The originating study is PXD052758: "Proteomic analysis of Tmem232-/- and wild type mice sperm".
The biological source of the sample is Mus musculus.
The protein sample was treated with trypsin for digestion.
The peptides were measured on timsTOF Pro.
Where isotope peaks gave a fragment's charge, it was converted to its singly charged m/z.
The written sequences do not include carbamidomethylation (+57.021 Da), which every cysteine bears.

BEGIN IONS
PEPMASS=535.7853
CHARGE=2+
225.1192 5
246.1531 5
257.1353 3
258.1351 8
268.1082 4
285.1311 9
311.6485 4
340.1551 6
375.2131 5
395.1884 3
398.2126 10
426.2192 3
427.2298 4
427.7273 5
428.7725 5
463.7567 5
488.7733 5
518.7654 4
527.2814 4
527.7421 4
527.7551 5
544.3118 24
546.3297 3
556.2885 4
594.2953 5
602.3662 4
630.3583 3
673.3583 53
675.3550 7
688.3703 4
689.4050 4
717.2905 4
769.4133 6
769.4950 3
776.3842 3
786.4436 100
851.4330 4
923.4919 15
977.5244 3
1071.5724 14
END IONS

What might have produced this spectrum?
FHLEGLQAR [0.99]

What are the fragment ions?
y2 (246.1531), a2 (257.1353), b2 (285.1311), b3 (398.2126), y5 (544.3118), y6 (673.3583), y7-NH3 (769.4133), y7 (786.4436), y8 (923.4919)